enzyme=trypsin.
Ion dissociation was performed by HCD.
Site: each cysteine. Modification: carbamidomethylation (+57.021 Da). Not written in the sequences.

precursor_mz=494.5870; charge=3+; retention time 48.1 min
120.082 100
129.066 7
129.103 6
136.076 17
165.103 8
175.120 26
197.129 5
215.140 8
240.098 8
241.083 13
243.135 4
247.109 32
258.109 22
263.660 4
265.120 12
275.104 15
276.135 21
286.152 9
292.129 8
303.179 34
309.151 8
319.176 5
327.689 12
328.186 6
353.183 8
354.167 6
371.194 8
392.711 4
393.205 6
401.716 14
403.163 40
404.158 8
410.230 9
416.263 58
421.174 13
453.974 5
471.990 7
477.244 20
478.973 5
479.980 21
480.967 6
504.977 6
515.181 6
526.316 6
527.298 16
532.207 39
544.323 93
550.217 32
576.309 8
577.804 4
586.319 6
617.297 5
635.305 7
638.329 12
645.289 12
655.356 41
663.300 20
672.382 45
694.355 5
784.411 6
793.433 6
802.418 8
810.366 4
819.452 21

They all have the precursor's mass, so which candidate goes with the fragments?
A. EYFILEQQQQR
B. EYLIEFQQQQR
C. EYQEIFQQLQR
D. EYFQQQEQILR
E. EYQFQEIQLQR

It's C: EYQEIFQQLQR. The matched b and y ions number 2 for A, 2 for B, 11 for C, 1 for D and 5 for E.

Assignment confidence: confident
Peak labels:
175.12,y1
303.18,y2
416.26,y3
544.32,y4
672.38,y5
819.45,y6
410.23,y6²⁺
421.17,b3
550.22,b4
663.30,b5
810.37,b6
286.15,y2-NH3
526.32,y4-H2O
527.30,y4-NH3
655.36,y5-NH3
802.42,y6-NH3
401.72,y6-NH3²⁺
586.32,y9-H2O²⁺
275.10,b2-H2O
403.16,b3-H2O
532.21,b4-H2O
645.29,b5-H2O
265.12,a2
635.31,a5
215.14,int EI-CO
240.10,int QE-H2O
243.14,int EI
258.11,int QE
276.14,int FQ
292.13,int YQ
353.18,int QEI-H2O
371.19,int QEI
120.08,Imm-F
136.08,Imm-Y